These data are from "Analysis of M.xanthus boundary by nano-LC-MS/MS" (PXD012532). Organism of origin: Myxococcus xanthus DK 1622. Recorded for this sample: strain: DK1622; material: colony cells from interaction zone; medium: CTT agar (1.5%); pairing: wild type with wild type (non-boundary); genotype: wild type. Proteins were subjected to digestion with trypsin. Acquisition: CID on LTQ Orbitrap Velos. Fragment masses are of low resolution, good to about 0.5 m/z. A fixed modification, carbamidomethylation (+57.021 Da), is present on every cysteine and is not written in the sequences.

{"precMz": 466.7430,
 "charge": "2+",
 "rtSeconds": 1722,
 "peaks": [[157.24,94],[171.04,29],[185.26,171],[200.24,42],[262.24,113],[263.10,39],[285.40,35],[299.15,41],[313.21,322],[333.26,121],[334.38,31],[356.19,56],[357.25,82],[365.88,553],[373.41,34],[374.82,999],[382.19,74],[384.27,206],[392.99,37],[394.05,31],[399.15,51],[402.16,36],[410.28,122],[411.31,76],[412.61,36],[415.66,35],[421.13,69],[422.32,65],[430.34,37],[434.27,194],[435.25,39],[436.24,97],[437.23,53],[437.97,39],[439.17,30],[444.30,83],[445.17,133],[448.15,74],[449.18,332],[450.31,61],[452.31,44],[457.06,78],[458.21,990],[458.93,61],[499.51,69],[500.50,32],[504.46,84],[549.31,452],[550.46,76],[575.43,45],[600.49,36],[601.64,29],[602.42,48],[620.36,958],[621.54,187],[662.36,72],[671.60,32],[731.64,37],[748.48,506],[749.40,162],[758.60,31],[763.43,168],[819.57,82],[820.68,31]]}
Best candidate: LAQADTASR
Confidence in the match: high, 99%
Chemical formula: C37H65N13O15
Precursor mass error: -0.9 ppm
Share of listed intensity explained: 71%
Bond coverage: 7 of 8
From protein: Outer membrane efflux protein domain protein (MXAN_6487, Q1CYB4)
Location: 44-52
Species: Myxococcus xanthus
Neutral mass: 931.471 Da
What each peak is:
157.24,a2
185.26,b2
262.24,y2
313.21,b3
333.26,y3
365.88,y7-H2O++
374.82,y7++
384.27,b4
410.28,y8++
434.27,y4
435.25,y4 iso1
458.21,parent-H2O++
549.31,y5
550.46,y5 iso1
600.49,b6
602.42,y6-H2O
620.36,y6
621.54,y6 iso1
748.48,y7
749.40,y7 iso1
819.57,y8
820.68,y8 iso1